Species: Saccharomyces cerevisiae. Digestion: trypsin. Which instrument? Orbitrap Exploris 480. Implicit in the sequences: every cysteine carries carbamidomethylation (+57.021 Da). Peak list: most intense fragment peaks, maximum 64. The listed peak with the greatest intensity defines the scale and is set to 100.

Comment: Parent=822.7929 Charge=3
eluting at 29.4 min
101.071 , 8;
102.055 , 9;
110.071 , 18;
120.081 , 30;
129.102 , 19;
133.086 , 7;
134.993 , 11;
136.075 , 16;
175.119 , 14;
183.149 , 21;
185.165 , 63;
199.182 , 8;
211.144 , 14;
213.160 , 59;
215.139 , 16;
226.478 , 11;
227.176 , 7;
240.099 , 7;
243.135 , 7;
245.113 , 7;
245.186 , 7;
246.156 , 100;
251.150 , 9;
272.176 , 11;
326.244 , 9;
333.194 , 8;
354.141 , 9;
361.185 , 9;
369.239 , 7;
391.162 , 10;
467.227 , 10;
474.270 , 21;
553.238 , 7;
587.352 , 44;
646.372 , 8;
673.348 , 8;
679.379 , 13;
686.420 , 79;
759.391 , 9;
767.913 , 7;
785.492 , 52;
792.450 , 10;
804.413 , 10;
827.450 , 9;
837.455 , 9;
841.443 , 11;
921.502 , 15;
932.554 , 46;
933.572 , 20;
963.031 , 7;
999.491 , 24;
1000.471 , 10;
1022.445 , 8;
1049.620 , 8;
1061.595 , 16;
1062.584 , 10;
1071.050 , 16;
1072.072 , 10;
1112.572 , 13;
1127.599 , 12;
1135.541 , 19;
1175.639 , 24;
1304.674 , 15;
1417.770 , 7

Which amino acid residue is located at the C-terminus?
Arginine, symbol R.

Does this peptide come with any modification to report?
None.

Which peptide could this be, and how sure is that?
VLITDHIEKLENEFVVLLDAR
Confidence: 99%

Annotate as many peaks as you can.
- 102.055: E immonium
- 110.071: H immonium
- 120.081: F immonium
- 175.119: y1
- 185.165: a2
- 199.182: int. LI-28
- 213.160: b2
- 215.139: int. IT
- 227.176: int. LI
- 243.135: int. IE
- 246.156: y2
- 251.150: int. HI
- 326.244: b3
- 354.141: int. TDH
- 361.185: y3
- 391.162: int. NEF
- 467.227: int. ITDH
- 474.270: y4
- 587.352: y5
- 646.372: b11^2+
- 679.379: b6
- 686.420: y6
- 759.391: b13-17^2+
- 767.913: b13^2+
- 785.492: y7
- 792.450: b7
- 841.443: b14^2+
- 921.502: b8
- 932.554: y8
- 963.031: y16^2+
- 1061.595: y9
- 1071.050: y18^2+
- 1127.599: y19^2+
- 1175.639: y10
- 1304.674: y11
- 1417.770: y12

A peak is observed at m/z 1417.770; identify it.
m/z 1417.770 is identified as y12, representing the last 12 residues (LENEFVVLLDAR), charge 1+.

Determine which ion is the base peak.
m/z 246.156 is y2: the last 2 residues (AR), charge 1+.